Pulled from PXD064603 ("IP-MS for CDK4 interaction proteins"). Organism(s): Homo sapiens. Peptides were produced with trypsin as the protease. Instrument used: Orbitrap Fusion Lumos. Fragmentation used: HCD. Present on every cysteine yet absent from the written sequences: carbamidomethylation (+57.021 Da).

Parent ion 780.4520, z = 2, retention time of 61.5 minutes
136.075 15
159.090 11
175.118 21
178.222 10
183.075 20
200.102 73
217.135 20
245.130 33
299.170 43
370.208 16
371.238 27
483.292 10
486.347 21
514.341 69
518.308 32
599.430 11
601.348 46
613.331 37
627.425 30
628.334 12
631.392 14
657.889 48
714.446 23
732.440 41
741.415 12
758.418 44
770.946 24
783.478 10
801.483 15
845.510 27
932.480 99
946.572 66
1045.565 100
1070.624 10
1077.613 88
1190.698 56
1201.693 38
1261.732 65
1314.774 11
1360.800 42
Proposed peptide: AQVALMTLTLFPVR (confidence 0.99)
Calculated mass: 1558.8905 Da; Error: -0.7 ppm; Explained intensity: 48%; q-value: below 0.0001; Protein: Lysophosphatidylcholine acyltransferase 1 (LPCAT1, Q8NF37); Species: Homo sapiens; Order taken from the database: A1-Q2, T7-L8, P12-V13
Assigned peaks: 175.118 = y(1)+, 183.075 = b(2)-NH3+, 200.102 = b(2)+, 217.135 = int. LM-CO, 245.130 = int. LM, 299.170 = b(3)+, 370.208 = b(4)+, 371.238 = y(3)+, 483.292 = b(5)+, 518.308 = y(4)+, 631.392 = y(5)+, 732.440 = y(6)+, 946.572 = y(8)+, 1077.613 = y(9)+, 1190.698 = y(10)+, 1261.732 = y(11)+, 1360.800 = y(12)+